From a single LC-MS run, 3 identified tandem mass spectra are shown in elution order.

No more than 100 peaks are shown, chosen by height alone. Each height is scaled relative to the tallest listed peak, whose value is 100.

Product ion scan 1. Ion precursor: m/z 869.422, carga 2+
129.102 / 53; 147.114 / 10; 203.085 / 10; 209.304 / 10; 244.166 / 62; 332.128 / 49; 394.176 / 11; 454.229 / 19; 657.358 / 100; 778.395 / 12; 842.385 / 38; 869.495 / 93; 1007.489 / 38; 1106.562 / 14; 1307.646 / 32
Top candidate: MAEVNSVTQSSEQSIK 0.90
Elemental formula: C70H120N20O29S
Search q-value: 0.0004
Neutral mass: 1736.829 Da
Annotation: y1 = 147.114, y7 = 778.395, y10 = 1106.562, y12 = 1307.646, b2 = 203.085, b3 = 332.128, y1-H2O = 129.102

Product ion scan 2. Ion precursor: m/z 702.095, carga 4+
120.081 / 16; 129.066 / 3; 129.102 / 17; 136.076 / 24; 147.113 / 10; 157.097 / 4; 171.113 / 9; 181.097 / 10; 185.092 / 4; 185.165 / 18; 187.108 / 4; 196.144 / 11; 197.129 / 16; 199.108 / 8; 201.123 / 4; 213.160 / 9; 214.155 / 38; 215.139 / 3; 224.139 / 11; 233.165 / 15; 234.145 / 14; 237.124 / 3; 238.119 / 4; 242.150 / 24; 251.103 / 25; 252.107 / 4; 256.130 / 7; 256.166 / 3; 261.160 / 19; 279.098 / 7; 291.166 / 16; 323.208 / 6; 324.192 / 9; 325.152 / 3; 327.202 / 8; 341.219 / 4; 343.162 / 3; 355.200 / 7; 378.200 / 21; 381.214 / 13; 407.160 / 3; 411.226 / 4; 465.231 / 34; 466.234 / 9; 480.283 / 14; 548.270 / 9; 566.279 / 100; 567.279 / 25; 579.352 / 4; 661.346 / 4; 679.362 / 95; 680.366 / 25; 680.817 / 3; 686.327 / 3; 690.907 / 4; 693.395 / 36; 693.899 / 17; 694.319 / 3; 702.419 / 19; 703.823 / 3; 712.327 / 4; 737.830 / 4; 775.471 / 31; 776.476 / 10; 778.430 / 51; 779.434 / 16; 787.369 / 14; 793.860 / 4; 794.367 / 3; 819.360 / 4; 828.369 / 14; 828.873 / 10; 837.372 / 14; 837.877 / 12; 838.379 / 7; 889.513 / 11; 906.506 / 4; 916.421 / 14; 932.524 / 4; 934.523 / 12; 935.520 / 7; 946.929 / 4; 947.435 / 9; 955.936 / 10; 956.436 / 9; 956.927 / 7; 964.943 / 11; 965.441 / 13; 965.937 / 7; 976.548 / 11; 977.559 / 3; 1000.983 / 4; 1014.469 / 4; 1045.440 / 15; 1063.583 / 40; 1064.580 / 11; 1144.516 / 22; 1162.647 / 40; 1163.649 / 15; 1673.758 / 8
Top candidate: DYQSDHKFSITTYSPTGVVITSSGSK 0.99
Elemental formula: C123H189N31O44
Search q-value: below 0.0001
Neutral mass: 2804.351 Da
Annotation: y1 = 147.113, y2 = 234.145, y3 = 291.166, y4 = 378.200, y5 = 465.231, y6 = 566.279, y7 = 679.362, y8 = 778.430, y10 = 934.523, b2 = 279.098, b3 = 407.160, b12²⁺ = 712.327, b13²⁺ = 793.860, b14 = 1673.758, b14²⁺ = 837.372, b17²⁺ = 964.943, b18²⁺ = 1014.469, y1-H2O = 129.102, y6-H2O = 548.270, y7-H2O = 661.346, b12-NH3²⁺ = 703.823, b14-H2O²⁺ = 828.369, b17-H2O²⁺ = 955.936, a2 = 251.103, int. GV = 157.097, int. PT-CO = 171.113, int. PT-H2O = 181.097, int. SP = 185.092, int. VI-CO = 185.165, int. IT-H2O = 197.129, int. PT = 199.108, int. SI = 201.123, int. VI = 213.160, int. IT = 215.139, int. PTG-H2O = 238.119, int. PTG = 256.130, int. GVV = 256.166, int. SPTG = 343.162, int. PTGV = 355.200, F immonium = 120.081, Y immonium = 136.076, a2 isotope = 252.107, y5 isotope = 466.234, y6 isotope = 567.279, y7 isotope = 680.366, y8 isotope = 779.434, b13²⁺ isotope = 794.367, b14-H2O²⁺ isotope = 828.873, b14²⁺ isotope = 837.877, b14²⁺ 2nd isotope = 838.379, y10 isotope = 935.520, b17-H2O²⁺ isotope = 956.436, b17²⁺ isotope = 965.441, b17²⁺ 2nd isotope = 965.937

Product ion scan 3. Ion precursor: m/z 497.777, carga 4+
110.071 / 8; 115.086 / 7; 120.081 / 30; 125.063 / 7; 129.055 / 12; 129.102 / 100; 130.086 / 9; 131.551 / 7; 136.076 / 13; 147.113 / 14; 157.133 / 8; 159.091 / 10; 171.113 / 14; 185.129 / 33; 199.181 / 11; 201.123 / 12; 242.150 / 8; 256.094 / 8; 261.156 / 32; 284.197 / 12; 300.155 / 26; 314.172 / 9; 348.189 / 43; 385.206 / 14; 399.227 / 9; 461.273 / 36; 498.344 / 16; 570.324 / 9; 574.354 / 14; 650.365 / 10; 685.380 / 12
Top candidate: KVNLDKELQSMQLLSNK 0.90
Elemental formula: C85H150N24O28S
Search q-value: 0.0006
Neutral mass: 1987.079 Da
Annotation: y1 = 147.113, y2 = 261.156, y3 = 348.189, y4 = 461.273, y5 = 574.354, b5 = 570.324, y1-H2O = 129.102, y1-NH3 = 130.086, y6-NH3 = 685.380

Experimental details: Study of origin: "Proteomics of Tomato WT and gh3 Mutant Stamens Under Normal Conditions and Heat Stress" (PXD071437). The sample was taken from Solanum lycopersicum. Sample conditions: strain: Micro-Tom; material: stamens from 10 mm floral buds. Digestion: trypsin. The measurements were made on Q Exactive.